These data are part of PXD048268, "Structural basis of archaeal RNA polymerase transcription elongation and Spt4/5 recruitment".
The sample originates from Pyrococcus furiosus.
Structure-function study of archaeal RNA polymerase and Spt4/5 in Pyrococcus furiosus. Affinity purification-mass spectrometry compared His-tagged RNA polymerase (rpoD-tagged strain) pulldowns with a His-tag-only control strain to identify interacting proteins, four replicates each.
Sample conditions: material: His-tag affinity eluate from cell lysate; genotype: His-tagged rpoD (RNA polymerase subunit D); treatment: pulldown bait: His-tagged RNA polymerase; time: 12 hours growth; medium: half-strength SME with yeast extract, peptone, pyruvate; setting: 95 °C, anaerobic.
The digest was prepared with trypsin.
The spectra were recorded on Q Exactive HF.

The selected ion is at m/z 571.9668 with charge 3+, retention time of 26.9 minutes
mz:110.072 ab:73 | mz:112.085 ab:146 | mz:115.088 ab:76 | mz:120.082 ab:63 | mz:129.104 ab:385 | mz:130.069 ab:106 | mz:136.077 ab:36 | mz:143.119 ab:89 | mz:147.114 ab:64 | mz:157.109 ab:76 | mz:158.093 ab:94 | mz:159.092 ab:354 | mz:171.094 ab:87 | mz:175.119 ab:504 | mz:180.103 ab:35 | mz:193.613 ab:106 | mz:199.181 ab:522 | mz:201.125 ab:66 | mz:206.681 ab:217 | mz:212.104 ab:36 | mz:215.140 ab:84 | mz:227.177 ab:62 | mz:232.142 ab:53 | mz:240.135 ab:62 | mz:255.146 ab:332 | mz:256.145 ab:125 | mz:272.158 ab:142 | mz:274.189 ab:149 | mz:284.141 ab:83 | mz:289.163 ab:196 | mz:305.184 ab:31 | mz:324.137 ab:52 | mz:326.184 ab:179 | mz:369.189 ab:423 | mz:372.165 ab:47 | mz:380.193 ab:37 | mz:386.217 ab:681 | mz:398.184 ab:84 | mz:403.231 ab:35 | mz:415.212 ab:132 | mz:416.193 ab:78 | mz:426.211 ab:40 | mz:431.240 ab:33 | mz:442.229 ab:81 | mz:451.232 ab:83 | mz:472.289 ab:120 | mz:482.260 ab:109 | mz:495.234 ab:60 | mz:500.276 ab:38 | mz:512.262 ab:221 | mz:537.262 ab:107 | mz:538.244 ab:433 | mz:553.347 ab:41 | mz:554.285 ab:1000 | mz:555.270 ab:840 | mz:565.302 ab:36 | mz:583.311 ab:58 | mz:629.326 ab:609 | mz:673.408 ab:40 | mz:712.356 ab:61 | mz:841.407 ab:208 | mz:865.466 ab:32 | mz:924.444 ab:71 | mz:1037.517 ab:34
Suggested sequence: LIEEKLM[+15.9949]PDPEEVR, 90%
PTMs: oxidation on M7
Chemical formula: C74H124N18O26S
Identified fragments:
157.109	y1-H2O
158.093	y1-NH3
175.119	y1
199.181	a2
227.177	b2
274.189	y2
403.231	y3
500.276	int. IEEK
629.326	y5
841.407	y7
924.444	y8-CH4SO